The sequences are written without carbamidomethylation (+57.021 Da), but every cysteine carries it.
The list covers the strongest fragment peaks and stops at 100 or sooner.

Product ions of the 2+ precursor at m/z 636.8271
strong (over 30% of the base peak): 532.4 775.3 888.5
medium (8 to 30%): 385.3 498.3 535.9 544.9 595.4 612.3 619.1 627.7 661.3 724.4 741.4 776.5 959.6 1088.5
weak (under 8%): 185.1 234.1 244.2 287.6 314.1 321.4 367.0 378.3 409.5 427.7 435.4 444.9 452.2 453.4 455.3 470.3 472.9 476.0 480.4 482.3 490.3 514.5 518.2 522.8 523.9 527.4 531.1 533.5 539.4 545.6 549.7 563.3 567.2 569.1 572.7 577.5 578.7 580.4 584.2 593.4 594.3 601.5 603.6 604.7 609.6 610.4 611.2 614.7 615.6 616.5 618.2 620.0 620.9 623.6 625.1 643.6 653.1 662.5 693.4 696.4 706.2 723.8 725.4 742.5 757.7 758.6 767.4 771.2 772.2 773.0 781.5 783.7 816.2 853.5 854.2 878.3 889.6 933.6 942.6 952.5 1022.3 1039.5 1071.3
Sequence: ALEALNEPGGSSK (prob. 99%)
PTMs: none | Chemical formula: C53H89N15O21 | Calculated mass: 1271.6357 Da | Matched intensity: 69% | Backbone bonds with an ion: 10 of 12 | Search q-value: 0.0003 | Precursor neutral mass: 1271.640 Da
Peaks accounted for: b2 = 185.1, y2 = 234.1, b3 = 314.1, y4 = 378.3, b4 = 385.3, y5 = 435.4, a5 = 470.3, b5 = 498.3, y6 = 532.4, y6 isotope = 533.5, y11-H2O^2 = 535.9, y11^2 = 544.9, b6-NH3 = 595.4, b6 = 612.3, parent-H2O^2 = 627.7, y7 = 661.3, y7 isotope = 662.5, b7-NH3 = 724.4, b7-NH3 isotope = 725.4, b7 = 741.4, b7 isotope = 742.5, y8 = 775.3, y8 isotope = 776.5, y9 = 888.5, y9 isotope = 889.6, b10 = 952.5, y10 = 959.6, b11 = 1039.5, y11 = 1088.5

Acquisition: Sample details: material: root nodule bacteroids. The protein sample was treated with trypsin for digestion. Measured on LTQ Orbitrap (CID). MS2 resolution: low (0.5 m/z tolerance).